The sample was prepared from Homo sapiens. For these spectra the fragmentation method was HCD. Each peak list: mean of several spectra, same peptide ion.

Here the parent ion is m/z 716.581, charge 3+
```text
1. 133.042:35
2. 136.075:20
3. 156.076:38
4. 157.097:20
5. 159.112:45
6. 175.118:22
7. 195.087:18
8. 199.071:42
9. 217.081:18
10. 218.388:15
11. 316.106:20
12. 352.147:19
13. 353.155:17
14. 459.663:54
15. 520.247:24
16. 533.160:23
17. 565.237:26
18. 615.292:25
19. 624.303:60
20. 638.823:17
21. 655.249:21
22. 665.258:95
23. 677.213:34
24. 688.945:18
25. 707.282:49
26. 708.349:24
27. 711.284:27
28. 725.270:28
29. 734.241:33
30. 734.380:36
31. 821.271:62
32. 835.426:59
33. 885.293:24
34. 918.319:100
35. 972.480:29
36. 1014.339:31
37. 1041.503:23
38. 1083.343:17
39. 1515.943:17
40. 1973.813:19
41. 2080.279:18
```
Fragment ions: 156.076 y1+; 316.106 y2+; 533.160 y4+; 677.213 y6+; 734.241 y7+; 821.271 y8+; 918.319 y9+; 459.663 y9++; 353.155 b3+; 565.237 b5+; 725.270 b6+; 885.293 b7+; 1014.339 b8+; 1083.343 b9-H2O+; 199.071 internal ES-H2O; 217.081 internal ES; 133.042 C(cam) immonium
Candidate peptides:
1) HQSPDC(+57.02)C(+57.02)ESEPSGGSGC(+57.02)C(+57.02)H: 99%
Monoisotopic mass: 2146.7197 Da
Matched intensity: 46%
Cleavages seen: 12 of 18
Order taken from the database: H1-S3, P4-D5, S9-E10, G14-S15, G16-C17